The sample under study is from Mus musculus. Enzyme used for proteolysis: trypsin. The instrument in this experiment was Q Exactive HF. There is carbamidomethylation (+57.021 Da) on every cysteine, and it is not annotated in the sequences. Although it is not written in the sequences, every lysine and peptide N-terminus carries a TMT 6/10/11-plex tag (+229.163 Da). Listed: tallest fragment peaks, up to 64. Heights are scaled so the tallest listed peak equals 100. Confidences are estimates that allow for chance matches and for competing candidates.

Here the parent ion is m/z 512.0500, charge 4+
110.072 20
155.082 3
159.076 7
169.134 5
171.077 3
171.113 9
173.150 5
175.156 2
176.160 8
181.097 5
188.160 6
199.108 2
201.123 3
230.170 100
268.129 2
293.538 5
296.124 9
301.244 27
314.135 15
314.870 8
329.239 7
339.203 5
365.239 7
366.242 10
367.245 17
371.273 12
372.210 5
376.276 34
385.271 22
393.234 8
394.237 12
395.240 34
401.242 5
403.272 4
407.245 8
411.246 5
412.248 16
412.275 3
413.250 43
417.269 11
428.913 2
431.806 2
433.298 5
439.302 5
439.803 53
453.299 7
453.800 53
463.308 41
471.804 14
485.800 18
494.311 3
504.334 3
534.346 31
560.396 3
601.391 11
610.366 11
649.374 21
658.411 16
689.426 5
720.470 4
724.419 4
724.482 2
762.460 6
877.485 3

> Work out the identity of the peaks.
  376.276 y(1)
  463.308 y(2)
  534.346 y(3)
  649.374 y(4)
  762.460 y(5)
  877.485 y(6)
  329.239 b(1)
  417.269 b(3)^2
  485.800 b(4)^2
  412.275 b(2)-64
  301.244 a(1)
  296.124 internal-PTD-18
  314.135 internal-PTD
  110.072 immonium H
  230.170 intact tag

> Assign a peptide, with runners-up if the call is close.
  VM(+15.99)KHPTDLDASK (99%)

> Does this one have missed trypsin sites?
Yes: after K3 (1 in all).

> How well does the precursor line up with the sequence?
m/z calculated: 512.0472. Resulting error: +5.5 ppm.